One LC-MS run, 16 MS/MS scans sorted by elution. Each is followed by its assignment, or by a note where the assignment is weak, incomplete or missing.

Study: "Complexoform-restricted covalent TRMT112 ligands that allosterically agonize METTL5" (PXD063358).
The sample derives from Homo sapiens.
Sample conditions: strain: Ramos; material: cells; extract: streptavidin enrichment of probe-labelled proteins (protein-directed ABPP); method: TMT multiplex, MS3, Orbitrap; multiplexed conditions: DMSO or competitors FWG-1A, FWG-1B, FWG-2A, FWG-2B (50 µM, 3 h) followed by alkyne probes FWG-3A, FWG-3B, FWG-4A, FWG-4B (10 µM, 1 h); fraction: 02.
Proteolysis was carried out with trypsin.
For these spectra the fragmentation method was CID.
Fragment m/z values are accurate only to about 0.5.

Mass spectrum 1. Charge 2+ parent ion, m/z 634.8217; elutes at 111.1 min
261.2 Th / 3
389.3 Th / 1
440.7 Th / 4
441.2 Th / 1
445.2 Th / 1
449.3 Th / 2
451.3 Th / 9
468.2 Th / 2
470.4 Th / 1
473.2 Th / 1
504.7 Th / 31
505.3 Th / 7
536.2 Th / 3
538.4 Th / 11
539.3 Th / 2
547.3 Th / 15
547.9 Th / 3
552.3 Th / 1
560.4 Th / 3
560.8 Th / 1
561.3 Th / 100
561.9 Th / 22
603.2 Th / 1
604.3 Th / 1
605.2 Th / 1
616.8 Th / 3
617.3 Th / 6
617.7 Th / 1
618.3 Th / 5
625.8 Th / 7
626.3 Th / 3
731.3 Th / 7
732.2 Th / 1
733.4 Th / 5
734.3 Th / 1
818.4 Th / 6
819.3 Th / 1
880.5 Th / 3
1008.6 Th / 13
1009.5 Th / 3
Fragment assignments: y1 = 451.3, y2 = 538.4, y2 isotope = 539.3, prec-H2O 2+ = 625.8, b6 = 731.3, b6 isotope = 732.2, b7 = 818.4, b7 isotope = 819.3
Peptide candidates:
  [+42.0106]-MEAEDLSK[+304.2071] (confidence 0.90)
Mods: acetylation on the N-terminus and a TMTpro tag on K8 | Matched intensity: 15% | Protein's organism: Homo sapiens | Stretches of unproven order: M1-L6

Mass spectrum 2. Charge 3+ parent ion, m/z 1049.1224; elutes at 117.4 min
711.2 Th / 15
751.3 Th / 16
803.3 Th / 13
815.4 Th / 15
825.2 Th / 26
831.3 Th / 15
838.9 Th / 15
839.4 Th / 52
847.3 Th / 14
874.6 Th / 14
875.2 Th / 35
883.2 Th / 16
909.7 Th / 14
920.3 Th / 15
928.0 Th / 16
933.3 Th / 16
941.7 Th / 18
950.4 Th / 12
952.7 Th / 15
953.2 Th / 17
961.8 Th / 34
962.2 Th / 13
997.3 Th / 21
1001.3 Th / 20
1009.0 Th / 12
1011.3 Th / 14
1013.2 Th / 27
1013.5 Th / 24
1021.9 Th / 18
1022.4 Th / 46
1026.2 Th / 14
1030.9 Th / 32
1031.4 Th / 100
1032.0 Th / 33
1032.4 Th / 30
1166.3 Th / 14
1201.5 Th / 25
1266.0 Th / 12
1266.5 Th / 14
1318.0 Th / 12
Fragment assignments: b8 = 815.4, y5 = 941.7, y17 2+ = 1022.4, y19 2+ = 1166.3, y20 2+ = 1201.5, y21 2+ = 1266.5
Peptide candidates:
  [+42.0106]-ATAVETEAC[+57.0215]QPTDASWESGGGGDDEMK[+304.2071] (confidence 0.60)
  other (confidence 0.40)

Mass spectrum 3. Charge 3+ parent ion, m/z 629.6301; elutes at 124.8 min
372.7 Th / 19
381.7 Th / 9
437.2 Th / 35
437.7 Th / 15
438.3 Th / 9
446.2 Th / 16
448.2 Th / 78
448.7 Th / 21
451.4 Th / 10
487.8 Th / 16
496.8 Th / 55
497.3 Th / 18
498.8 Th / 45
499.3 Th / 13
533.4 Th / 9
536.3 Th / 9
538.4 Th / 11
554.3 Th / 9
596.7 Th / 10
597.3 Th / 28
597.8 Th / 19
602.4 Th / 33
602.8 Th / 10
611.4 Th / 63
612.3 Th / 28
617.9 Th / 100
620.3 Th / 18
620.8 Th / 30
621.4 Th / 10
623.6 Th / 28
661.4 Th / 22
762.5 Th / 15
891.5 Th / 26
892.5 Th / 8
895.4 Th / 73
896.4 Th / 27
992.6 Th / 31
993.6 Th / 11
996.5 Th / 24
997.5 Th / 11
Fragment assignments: y7 2+ = 448.2, b6-H2O 2+ = 487.8, b6 2+ = 496.8, y8 2+ = 498.8, b2 = 533.4, b7-H2O 2+ = 536.3, y9-H2O 2+ = 554.3, prec-H2O 3+ = 623.6, b3 = 661.4, b4 = 762.5, b5 = 891.5, b5 isotope = 892.5, y7 = 895.4, y7 isotope = 896.4, b6 = 992.6, b6 isotope = 993.6, y8 = 996.5, y8 isotope = 997.5
Peptide candidates:
  [+304.2071]-VEQTETPEM[+15.9949]M[+15.9949]EAR (confidence 0.90)
Mods: a TMTpro tag on the N-terminus, oxidation on M9 and oxidation on M10 | Matched intensity: 49% | Protein's organism: Homo sapiens | Stretches of unproven order: V1-E2, P7-R13

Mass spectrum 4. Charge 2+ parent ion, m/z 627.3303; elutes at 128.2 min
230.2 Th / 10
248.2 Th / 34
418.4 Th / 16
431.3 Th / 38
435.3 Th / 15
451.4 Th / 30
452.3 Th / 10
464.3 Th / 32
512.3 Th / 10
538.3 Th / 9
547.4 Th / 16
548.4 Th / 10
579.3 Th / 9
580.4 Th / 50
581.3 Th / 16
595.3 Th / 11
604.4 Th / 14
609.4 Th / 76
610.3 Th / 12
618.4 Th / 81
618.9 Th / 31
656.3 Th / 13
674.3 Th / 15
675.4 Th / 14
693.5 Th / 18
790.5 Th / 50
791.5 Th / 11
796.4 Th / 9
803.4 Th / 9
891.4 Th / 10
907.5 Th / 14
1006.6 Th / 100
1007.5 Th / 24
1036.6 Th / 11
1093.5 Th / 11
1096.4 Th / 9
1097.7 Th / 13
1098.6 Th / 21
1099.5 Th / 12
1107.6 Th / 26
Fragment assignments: b3 = 418.4, y1 = 451.4, y1 isotope = 452.3, b4 = 547.4, y2 = 579.3, prec-H2O 2+ = 618.4, b6 = 803.4
Peptide candidates:
  [+42.0106]-MFPEQQK[+304.2071] (confidence 0.90)
Mods: acetylation on the N-terminus and a TMTpro tag on K7 | Matched intensity: 19% | Protein's organism: Homo sapiens | Stretches of unproven order: M1-P3

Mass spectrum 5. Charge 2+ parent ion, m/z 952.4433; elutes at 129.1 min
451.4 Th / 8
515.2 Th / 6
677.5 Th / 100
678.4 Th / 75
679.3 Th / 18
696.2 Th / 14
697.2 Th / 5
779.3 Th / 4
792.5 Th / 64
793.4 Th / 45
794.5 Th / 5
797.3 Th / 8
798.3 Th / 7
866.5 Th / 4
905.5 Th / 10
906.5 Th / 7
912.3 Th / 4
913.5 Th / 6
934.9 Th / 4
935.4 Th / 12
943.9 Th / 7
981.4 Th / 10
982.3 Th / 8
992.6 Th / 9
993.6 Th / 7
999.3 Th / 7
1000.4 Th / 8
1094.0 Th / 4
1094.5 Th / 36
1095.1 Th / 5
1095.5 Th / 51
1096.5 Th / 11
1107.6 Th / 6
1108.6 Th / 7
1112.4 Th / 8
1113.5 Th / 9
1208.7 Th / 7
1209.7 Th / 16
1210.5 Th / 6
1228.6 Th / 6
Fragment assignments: y1 = 451.4, b4-H2O = 515.2, y3 = 677.5, b5 = 696.2, b5 isotope = 697.2, b6-H2O = 779.3, y4 = 792.5, b6 = 797.3, y5 = 905.5, y5 isotope = 906.5, b7 = 912.3, b8-H2O = 981.4, b8-H2O isotope = 982.3, y6 = 992.6, y6 isotope = 993.6, b8 = 999.3, b9-H2O = 1094.5, y7 = 1107.6, b9 = 1112.4, y8 = 1208.7
Peptide candidates:
  [+42.0106]-MEETYTDSLDPEK[+304.2071] (confidence 0.99)
Mods: acetylation on the N-terminus and a TMTpro tag on K13 | Matched intensity: 51% | Protein's organism: Homo sapiens | Stretches of unproven order: M1-Y5, P11-E12

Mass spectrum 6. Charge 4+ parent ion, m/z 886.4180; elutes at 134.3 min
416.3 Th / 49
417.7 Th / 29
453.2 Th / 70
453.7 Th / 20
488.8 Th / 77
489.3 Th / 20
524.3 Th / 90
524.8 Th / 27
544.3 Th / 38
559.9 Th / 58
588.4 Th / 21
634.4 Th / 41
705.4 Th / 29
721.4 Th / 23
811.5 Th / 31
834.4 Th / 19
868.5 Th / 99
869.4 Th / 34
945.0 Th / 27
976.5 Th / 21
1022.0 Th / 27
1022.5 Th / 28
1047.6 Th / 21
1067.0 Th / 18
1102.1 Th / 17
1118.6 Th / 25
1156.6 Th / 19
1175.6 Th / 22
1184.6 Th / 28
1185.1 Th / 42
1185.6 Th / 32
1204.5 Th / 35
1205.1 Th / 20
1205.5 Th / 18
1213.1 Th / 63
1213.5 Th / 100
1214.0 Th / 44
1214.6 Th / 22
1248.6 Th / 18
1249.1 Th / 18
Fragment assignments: y4 = 416.3, y5 = 544.3, b10 2+ = 588.4, b3 = 634.4, b4 = 705.4, y8 = 811.5, b5 = 834.4, y9 = 868.5, y9 isotope = 869.4, b17 2+ = 945.0, b7 = 976.5, b19-H2O 2+ = 1022.0, b8 = 1047.6, b21 2+ = 1102.1, b9 = 1118.6, b10 = 1175.6, y25 2+ = 1184.6, y26 2+ = 1213.5, y27 2+ = 1248.6
Peptide candidates:
  [+304.2071]-EAEAEAAAAGGEQEAQATAAAGEGDNGPGLQGPSR (confidence 0.90)
Mods: a TMTpro tag on the N-terminus | Matched intensity: 46% | Protein's organism: Homo sapiens | Stretches of unproven order: E1-E3, G11-A17, T18-A21, G22-N26, P28-L30, G32-R35

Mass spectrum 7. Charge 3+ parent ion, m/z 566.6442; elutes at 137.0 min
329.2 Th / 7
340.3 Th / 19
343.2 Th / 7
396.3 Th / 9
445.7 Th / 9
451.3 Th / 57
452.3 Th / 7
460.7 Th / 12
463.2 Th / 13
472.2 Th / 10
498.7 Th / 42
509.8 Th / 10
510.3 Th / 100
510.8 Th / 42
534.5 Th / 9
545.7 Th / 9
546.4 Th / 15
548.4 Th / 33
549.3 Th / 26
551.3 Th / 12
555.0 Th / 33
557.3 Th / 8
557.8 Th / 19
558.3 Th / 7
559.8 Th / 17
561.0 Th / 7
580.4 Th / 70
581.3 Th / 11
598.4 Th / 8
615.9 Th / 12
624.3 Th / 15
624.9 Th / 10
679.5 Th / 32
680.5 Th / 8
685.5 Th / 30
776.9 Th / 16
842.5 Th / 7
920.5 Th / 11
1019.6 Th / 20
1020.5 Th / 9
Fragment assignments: y3 2+ = 340.3, y1 = 451.3, y1 isotope = 452.3, b5 2+ = 460.7, b6 2+ = 510.3, b7 2+ or y7-H2O 2+ = 559.8, y2 = 580.4, y2 isotope = 581.3, b8 2+ or y8-H2O 2+ = 624.3, y3 = 679.5, y3 isotope = 680.5, b5 = 920.5, b6 = 1019.6, b6 isotope = 1020.5
Peptide candidates:
  [+304.2071]-QEENDVVEK[+304.2071] (confidence 0.99)
Mods: a TMTpro tag on the N-terminus and a TMTpro tag on K9 | Matched intensity: 49% | Protein's organism: Homo sapiens | Stretches of unproven order: Q1-D5

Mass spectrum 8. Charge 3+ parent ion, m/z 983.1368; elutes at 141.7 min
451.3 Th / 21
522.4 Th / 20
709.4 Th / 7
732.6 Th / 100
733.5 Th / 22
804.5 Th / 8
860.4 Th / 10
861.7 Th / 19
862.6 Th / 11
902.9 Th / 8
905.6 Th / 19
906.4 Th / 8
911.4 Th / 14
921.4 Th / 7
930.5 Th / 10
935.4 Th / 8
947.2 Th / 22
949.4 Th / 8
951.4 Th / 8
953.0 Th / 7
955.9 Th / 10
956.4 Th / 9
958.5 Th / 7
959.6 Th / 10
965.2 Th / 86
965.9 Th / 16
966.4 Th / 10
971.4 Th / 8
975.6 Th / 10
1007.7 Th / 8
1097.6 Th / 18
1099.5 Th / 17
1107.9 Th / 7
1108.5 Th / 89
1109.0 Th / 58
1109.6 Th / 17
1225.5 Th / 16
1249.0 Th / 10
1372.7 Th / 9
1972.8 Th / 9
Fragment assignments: y1 or a2 = 451.3, y2 = 522.4, b4 = 709.4, y4 = 732.6, y4 isotope = 733.5, y5 = 861.7, y5 isotope = 862.6, b6 = 911.4, b14-H2O 2+ = 921.4, b14 2+ = 930.5, y6-NH3 = 958.5, y6 = 975.6, b8 = 1097.6, b17-H2O 2+ = 1099.5, b17 2+ = 1108.5, b9 = 1225.5, b20 2+ = 1249.0, b10 = 1372.7, b15 = 1972.8
Peptide candidates:
  [+304.2071]-SSDDTTDAQM[+15.9949]DEQDLNEPLAK[+304.2071] (confidence 0.99)
Mods: a TMTpro tag on the N-terminus, oxidation on M10 and a TMTpro tag on K21 | Matched intensity: 55% | Protein's organism: Homo sapiens | Stretches of unproven order: S1-D4, D7-A8, D11-D14, P18-L19

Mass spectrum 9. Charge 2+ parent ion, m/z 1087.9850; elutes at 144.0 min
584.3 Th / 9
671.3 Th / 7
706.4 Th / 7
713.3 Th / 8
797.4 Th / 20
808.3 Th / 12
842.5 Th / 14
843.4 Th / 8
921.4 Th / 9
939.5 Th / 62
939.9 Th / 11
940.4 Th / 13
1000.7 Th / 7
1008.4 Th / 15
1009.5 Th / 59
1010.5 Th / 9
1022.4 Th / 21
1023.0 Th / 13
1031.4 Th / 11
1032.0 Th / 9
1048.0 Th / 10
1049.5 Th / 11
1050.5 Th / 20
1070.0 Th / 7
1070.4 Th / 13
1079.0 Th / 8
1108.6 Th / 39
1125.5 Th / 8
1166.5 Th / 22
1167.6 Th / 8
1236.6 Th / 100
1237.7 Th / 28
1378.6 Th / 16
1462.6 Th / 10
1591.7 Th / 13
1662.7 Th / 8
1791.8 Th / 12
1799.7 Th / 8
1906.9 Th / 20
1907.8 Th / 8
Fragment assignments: y5 = 584.3, y6 = 713.3, b4 = 797.4, y7 = 842.5, y7 isotope = 843.4, y8-H2O = 921.4, y8 = 939.5, b6 = 1009.5, b6 isotope = 1010.5, b15 2+ = 1022.4, y9-H2O = 1049.5, y9-NH3 = 1050.5, prec-H2O 2+ = 1079.0, b7 = 1108.6, y10 = 1166.5, y10 isotope = 1167.6, b8 = 1236.6, b8 isotope = 1237.7, y12 = 1378.6, b10 = 1462.6, b11 = 1591.7, b12 = 1662.7, b13 = 1791.8, y15 = 1799.7, b14 = 1906.9, b14 isotope = 1907.8
Peptide candidates:
  [+304.2071]-ATC[+57.0215]C[+57.0215]PDVQPEEAEDHL (confidence 0.99)
Mods: a TMTpro tag on the N-terminus, carbamidomethylation on C3 and carbamidomethylation on C4 | Matched intensity: 79% | Protein's organism: Homo sapiens | Stretches of unproven order: T2-C4, P5-D6

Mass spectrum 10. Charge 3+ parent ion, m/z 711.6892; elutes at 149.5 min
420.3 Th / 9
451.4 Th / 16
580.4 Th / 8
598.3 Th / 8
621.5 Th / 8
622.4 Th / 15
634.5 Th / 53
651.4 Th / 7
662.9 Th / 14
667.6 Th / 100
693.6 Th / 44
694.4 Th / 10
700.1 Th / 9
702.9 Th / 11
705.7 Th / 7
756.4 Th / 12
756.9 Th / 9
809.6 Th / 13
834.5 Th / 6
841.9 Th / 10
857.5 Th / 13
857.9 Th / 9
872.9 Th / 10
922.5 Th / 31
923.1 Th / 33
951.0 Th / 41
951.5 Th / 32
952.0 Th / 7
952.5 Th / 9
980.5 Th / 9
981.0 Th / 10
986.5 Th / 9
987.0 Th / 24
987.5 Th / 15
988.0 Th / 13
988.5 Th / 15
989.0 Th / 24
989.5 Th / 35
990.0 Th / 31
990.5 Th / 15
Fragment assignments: b1 = 420.3, y1 = 451.4, y2 = 580.4, b8 2+ = 598.3, y9 2+ = 621.5, b3 = 622.4, y3 = 651.4, b9 2+ = 662.9, prec-H2O 3+ = 705.7, y11 2+ = 756.4, y5 = 809.6, b13 2+ = 841.9, y13 2+ = 857.5
Peptide candidates:
  [+304.2071]-DSDRNSSEEGTAEK[+304.2071] (confidence 0.99)
Mods: a TMTpro tag on the N-terminus and a TMTpro tag on K14 | Matched intensity: 19% | Protein's organism: Homo sapiens | Stretches of unproven order: S2-D3, R4-N5, S6-E8, G10-T11

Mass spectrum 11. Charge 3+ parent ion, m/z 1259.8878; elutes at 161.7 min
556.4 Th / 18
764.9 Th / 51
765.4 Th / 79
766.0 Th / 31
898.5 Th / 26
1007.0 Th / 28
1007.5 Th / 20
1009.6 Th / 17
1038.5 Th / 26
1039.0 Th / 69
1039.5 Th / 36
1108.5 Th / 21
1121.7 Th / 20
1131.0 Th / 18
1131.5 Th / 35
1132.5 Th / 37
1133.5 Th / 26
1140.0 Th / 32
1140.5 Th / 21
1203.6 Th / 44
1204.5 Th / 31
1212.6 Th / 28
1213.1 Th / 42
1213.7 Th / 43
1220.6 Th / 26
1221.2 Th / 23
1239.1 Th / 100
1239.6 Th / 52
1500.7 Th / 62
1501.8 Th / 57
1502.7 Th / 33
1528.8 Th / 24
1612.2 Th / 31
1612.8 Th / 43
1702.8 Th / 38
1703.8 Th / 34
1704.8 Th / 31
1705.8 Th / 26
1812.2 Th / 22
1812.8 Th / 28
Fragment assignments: y5 = 556.4, b10 2+ = 764.9, b15 2+ = 1038.5, b7 = 1121.7, b17-H2O 2+ or b17-NH3 2+ = 1131.0, y10 = 1132.5, y10 isotope = 1133.5, y11 = 1203.6, y11 isotope = 1204.5, y14 = 1500.7, y14 isotope = 1501.8, b10 = 1528.8, b26 2+ = 1612.2, y16 = 1702.8, y16 isotope = 1703.8, b30 2+ = 1812.2
Peptide candidates:
  [+304.2071]-TEDSIRDYEDGM[+15.9949]EVDTTPTVAGQFEDADVDH (confidence 0.90)
Mods: a TMTpro tag on the N-terminus and oxidation on M12 | Matched intensity: 38% | Protein's organism: Homo sapiens | Stretches of unproven order: T1-D7, Y8-D10, G11-D15, P18-V20, G22-D26, A27-D30

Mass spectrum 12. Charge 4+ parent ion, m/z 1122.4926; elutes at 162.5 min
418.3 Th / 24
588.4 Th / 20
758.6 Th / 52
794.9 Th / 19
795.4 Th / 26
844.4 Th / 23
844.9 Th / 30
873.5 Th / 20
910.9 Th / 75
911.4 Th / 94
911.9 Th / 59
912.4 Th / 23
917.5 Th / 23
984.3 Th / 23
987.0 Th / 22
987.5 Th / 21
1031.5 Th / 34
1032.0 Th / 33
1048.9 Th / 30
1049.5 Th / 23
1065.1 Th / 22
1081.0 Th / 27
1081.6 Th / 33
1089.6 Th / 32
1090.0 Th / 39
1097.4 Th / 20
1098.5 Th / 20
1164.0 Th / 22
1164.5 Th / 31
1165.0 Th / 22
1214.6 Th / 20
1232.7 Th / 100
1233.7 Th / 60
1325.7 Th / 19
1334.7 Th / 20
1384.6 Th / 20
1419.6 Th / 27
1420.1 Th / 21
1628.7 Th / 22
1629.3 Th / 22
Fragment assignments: b1 = 418.3, b3 = 588.4, b5 = 758.6, b6 = 873.5, y16 2+ = 910.9, b18 2+ = 1031.5, y18 2+ = 1048.9, b19 2+ = 1081.0, y9 = 1097.4, y20 2+ = 1164.0, b9-H2O = 1214.6, b9 = 1232.7, b9 isotope = 1233.7, y12 = 1384.6, b29-H2O 2+ = 1629.3
Peptide candidates:
  [+304.2071]-LGLGIDEDDPTADDTSAAVTEEM[+15.9949]PPLEGDDDTSRM[+15.9949]EEVD (confidence 0.90)
Mods: a TMTpro tag on the N-terminus, oxidation on M23 and oxidation on M35 | Matched intensity: 43% | Protein's organism: Homo sapiens | Stretches of unproven order: G2-L3, G4-I5, E7-D9, P10-A18, T20-E21, E22-M23, P24-E27, G28-D30, D31-D39

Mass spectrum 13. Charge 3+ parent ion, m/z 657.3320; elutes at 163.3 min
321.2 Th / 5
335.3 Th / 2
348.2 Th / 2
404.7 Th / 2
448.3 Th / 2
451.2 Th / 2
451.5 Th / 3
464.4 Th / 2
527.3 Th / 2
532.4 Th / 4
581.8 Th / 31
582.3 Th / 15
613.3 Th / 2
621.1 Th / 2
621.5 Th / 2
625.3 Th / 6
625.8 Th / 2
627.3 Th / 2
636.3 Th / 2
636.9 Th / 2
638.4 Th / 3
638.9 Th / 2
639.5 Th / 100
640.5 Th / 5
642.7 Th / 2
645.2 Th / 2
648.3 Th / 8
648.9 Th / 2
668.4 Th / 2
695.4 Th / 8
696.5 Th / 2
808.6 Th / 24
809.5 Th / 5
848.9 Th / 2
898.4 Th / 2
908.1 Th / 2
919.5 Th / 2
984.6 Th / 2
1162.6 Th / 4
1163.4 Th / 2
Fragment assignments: b2 = 532.4, y9 2+ = 581.8, y10 2+ = 638.4, b3 = 695.4, b3 isotope = 696.5, b4 = 808.6, b4 isotope = 809.5, b11 2+ = 848.9, b12 2+ = 898.4, y9 = 1162.6, y9 isotope = 1163.4
Peptide candidates:
  [+304.2071]-QVYLPM[+15.9949]SYC[+57.0215]YAVR (confidence 0.90)
Mods: a TMTpro tag on the N-terminus, oxidation on M6 and carbamidomethylation on C9 | Matched intensity: 32% | Protein's organism: Homo sapiens | Stretches of unproven order: Q1-V2, P5-A11

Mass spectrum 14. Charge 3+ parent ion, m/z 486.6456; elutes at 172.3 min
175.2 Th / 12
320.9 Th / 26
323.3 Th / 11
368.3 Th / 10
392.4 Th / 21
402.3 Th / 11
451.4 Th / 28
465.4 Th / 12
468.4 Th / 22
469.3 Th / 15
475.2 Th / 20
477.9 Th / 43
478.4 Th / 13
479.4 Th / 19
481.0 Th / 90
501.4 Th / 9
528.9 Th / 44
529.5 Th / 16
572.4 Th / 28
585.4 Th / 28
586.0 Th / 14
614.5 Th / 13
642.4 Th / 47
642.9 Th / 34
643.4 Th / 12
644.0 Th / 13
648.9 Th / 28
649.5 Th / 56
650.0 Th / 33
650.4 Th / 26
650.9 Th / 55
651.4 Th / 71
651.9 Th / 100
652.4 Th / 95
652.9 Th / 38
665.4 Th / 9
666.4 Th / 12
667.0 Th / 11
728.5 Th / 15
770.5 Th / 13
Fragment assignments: y1 = 175.2, y3 = 402.3, b7 2+ = 479.4, prec-H2O 3+ = 481.0, y4 = 501.4, b8 2+ = 528.9, y5 = 572.4, b9 2+ = 585.4, b10 2+ = 642.4, y7 = 728.5
Peptide candidates:
  [+304.2071]-RIGVGVAVLNR (confidence 0.99)
Mods: a TMTpro tag on the N-terminus | Matched intensity: 26% | Protein's organism: Homo sapiens | Stretches of unproven order: R1-V4, G5-V6

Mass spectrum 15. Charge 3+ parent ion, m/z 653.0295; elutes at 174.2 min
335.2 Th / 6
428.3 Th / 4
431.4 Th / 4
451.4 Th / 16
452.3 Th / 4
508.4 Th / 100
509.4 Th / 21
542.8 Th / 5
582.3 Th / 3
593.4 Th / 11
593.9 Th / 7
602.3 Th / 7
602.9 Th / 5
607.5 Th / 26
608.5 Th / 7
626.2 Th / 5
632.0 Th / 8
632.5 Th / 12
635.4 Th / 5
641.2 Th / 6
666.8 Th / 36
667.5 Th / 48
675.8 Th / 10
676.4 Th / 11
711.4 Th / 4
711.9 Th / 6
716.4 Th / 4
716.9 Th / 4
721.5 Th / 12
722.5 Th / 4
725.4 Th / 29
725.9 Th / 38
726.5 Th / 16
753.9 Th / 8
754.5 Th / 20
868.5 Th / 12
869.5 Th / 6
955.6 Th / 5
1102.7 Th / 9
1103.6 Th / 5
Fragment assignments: y5 2+ = 428.3, y1 = 451.4, y1 isotope = 452.3, y2 = 508.4, y2 isotope = 509.4, b7-H2O 2+ = 542.8, b8-H2O 2+ = 593.4, b8 2+ = 602.3, y3 = 607.5, y3 isotope = 608.5, b9-H2O 2+ = 666.8, b9 2+ = 675.8, b4 = 721.5, b4 isotope = 722.5, b10 2+ = 725.4, b11 2+ = 753.9, y4 = 754.5, b5 = 868.5, b5 isotope = 869.5, b6 = 955.6, b7 = 1102.7, b7 isotope = 1103.6
Peptide candidates:
  [+304.2071]-YGPVFSFTM[+15.9949]VGK[+304.2071] (confidence 0.99)
Mods: a TMTpro tag on the N-terminus, oxidation on M9 and a TMTpro tag on K12 | Matched intensity: 65% | Protein's organism: Homo sapiens | Stretches of unproven order: Y1-V4

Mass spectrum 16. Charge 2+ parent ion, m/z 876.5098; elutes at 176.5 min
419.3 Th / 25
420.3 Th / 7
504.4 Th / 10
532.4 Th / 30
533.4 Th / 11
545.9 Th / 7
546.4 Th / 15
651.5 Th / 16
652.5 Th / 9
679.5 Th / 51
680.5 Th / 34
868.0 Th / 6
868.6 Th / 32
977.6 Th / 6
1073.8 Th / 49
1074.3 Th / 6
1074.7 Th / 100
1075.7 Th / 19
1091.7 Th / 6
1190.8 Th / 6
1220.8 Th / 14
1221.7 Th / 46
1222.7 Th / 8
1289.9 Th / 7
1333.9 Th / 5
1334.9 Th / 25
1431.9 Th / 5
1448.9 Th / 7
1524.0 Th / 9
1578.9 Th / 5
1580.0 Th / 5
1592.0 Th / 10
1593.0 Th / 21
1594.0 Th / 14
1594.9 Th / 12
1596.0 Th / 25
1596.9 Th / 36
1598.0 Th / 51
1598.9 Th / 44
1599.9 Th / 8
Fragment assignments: b1 = 419.3, b1 isotope = 420.3, a2 = 504.4, b2 = 532.4, b2 isotope = 533.4, y5-NH3 = 546.4, a3 = 651.5, b3 = 679.5, b6 = 977.6, y10 = 1073.8, y11 = 1220.8, y12 = 1333.9
Peptide candidates:
  [+304.2071]-NLFPSNLVVAAFR (confidence 0.90)
Mods: a TMTpro tag on the N-terminus | Matched intensity: 30% | Protein's organism: Homo sapiens | Stretches of unproven order: P4-N6, L7-R13